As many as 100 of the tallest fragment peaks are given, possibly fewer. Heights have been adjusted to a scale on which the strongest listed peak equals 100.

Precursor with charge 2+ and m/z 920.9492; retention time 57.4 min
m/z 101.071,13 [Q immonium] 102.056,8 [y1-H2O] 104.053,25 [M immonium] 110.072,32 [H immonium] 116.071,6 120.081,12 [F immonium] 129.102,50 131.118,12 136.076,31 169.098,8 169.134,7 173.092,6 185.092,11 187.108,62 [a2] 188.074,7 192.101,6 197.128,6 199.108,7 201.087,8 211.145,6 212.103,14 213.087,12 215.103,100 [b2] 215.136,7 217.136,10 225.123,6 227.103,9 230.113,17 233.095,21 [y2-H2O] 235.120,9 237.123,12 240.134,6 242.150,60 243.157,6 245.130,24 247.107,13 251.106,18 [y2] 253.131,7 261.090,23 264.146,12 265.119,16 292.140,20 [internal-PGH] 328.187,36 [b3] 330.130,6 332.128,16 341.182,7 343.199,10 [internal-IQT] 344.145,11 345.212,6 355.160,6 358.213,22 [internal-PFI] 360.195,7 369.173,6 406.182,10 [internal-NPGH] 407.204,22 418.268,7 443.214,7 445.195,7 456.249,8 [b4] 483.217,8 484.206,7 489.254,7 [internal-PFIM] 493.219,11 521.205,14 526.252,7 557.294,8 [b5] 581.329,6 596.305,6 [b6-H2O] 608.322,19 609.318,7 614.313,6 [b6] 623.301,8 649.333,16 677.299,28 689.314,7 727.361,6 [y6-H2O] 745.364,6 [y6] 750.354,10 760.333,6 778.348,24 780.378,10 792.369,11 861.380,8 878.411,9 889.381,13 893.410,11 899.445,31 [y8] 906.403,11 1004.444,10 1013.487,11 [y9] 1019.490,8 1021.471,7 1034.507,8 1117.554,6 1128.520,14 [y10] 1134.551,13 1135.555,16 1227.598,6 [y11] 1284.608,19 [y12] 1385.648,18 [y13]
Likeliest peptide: DVIQTGVDNPGHPFIMT
Match confidence: 99%
Theoretical neutral mass: 1839.8825 Da; Mass error: +0.7 ppm; Matched intensity: 39%; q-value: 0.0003; Source protein: creatine kinase (C7ASM1); Neutral mass: 1839.884 Da

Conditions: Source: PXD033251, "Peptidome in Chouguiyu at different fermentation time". The sample derives from Siniperca chuatsi. Fish homogenised in 0.01 M HCl, ethanol precipitation of protein, desalting, lyophilisation, Oasis HLB and MCX cleanup; Easy-nLC 1200 C18 90 min gradient, Q Exactive HF-X positive mode, m/z 350-1500, data-dependent top-20 MS/MS. Sample conditions: material: fermented fish (Chouguiyu); treatment: spontaneous fermentation; time: 8 days fermentation; extract: peptide extract (0.01 M HCl, ethanol deproteinised). These peptides were analyzed without prior protease digestion. Fragmentation technique: HCD.